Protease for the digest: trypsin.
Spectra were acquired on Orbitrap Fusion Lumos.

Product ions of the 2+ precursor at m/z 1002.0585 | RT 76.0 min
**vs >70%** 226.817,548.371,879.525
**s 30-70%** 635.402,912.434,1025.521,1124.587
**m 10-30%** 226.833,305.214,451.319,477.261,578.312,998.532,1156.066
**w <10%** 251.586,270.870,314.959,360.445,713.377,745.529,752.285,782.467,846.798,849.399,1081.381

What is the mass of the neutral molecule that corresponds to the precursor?
By the relation M = (m/z − 1.00728) × 2, M is 2002.102 Da.

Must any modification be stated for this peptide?
Yes - a TMTpro tag on the N-terminus and a TMTpro tag on K13.

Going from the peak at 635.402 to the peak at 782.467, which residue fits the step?
Measured gap 147.065 versus residue mass 147.068: a match to phenylalanine (F).

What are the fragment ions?
451.319 y(1) +K[+304.2071] | 548.371 y(2) +P | 635.402 y(3) +S | 782.467 y(4) +F | 879.525 y(5) +P | 477.261 b(2) +[+304.2071]-GD | 578.312 b(3) +T | 912.434 b(6) +YGN | 1025.521 b(7) +L | 1124.587 b(8) +V | 305.214 cleaved tag

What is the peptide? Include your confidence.
[+304.2071]-GDTYGNLVPFSPK[+304.2071], very strong, 99%

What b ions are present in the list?
b2, b3, b6, b7 and b8.

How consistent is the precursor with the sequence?
The expected m/z is 1002.0583, making the error +0.2 ppm.